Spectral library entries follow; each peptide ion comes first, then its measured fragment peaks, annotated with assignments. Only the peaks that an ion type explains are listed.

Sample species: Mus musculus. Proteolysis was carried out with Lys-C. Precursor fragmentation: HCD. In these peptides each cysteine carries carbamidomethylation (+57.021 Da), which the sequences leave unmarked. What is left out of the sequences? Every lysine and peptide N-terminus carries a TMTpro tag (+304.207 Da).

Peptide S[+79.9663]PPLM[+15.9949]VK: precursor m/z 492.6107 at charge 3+
305.214[100] <whole tag>
451.320[999] <y1>
471.288[332] <b2-98>
472.213[111] <b1>
550.388[682] <y2>
569.266[44] <b2>
633.425[291] <y3-64>
681.425[363] <b4-98>
697.424[186] <y3>
746.510[89] <y4-64>
751.407[42] <a4>
779.402[89] <b4>
810.508[40] <y4>
828.461[42] <b5-98>
Chance of being right: 99%